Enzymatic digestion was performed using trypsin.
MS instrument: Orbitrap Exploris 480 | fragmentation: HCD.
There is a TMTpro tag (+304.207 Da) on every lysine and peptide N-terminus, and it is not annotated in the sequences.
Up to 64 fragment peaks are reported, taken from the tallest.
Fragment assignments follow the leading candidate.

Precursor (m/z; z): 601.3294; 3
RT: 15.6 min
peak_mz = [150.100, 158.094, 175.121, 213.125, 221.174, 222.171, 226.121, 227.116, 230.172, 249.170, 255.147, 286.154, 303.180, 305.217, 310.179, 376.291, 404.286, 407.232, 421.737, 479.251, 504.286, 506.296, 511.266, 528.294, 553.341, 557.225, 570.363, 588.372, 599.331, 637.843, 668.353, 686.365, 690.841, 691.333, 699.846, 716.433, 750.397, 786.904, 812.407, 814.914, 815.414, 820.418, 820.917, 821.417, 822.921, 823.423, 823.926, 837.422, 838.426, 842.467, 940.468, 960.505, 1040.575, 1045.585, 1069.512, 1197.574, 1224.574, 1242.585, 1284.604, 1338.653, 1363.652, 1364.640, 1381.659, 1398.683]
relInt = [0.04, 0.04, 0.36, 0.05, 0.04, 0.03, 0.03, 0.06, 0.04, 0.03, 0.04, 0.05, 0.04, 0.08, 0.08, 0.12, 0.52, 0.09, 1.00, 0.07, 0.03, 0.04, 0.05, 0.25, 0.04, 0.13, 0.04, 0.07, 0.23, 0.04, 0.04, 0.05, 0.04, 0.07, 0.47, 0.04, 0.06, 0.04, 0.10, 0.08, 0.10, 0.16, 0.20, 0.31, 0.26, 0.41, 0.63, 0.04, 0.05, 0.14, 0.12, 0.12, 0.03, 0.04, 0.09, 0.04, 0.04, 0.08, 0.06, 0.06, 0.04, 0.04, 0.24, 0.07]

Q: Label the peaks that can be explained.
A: y1-NH3 at 158.09, y1 at 175.12, internal PQ at 226.12, y2-NH3 at 286.15, y2 at 303.18, intact tag at 305.22, a1 at 376.29, b1 at 404.29, y7²⁺ at 421.74, y8²⁺ at 479.25, y4-NH3 at 511.27, y4 at 528.29, internal PSQED at 557.23, b3-H2O at 570.36, b3 at 588.37, y5 at 599.33, b9²⁺ at 637.84, b10²⁺ at 686.37, y12-H2O²⁺ at 690.84, y12-NH3²⁺ at 691.33, y12²⁺ at 699.85, b4 at 716.43, b11²⁺ at 750.40, y7 at 842.47, y8-NH3 at 940.47, b6 at 960.51, y9-NH3 at 1069.51, y10-NH3 at 1197.57, y11-NH3 at 1284.60, y12-NH3 at 1381.66, y12 at 1398.68

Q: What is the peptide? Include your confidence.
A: VPSQEDSRAPQQR
Confidence: firm, 99%